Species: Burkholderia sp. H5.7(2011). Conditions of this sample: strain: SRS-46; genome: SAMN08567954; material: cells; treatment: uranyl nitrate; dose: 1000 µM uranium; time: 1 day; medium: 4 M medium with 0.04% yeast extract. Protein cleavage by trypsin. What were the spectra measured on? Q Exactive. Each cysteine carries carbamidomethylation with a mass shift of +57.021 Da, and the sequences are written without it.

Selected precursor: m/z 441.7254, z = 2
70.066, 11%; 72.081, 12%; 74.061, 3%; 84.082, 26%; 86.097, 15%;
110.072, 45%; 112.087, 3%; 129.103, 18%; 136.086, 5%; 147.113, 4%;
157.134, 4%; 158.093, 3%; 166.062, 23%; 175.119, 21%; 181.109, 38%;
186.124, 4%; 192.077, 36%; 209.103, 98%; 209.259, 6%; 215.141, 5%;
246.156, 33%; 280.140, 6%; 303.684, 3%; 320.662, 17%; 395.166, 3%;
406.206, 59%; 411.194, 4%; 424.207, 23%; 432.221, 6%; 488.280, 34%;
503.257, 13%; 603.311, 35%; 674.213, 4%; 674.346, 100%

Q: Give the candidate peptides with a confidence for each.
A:
  AHADLEAR | 99%

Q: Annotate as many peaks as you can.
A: y6 at 674.346 | b2 at 209.103 | y7^2+ at 406.206 | imm(H) at 110.072 | a2 at 181.109 | y5 at 603.311 | y4 at 488.280 | y2 at 246.156 | y1 at 175.119 | imm(L/I) at 86.097 | b3 at 280.140 | b4 at 395.166 | y1-NH3 at 158.093 | imm(R-NH3) at 112.087

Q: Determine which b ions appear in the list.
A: b2, b3 and b4.

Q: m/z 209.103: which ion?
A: m/z: 209.103 | Ion: b2 | Description: the first 2 residues (AH), charge 1+

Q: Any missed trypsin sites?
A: There are none.

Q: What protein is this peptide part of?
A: Zinc-binding dehydrogenase family protein (DM43_5103, A0AA88Z5M4, Burkholderia cepacia), residues 307 to 314 (not unique: other genes encoding it, 13).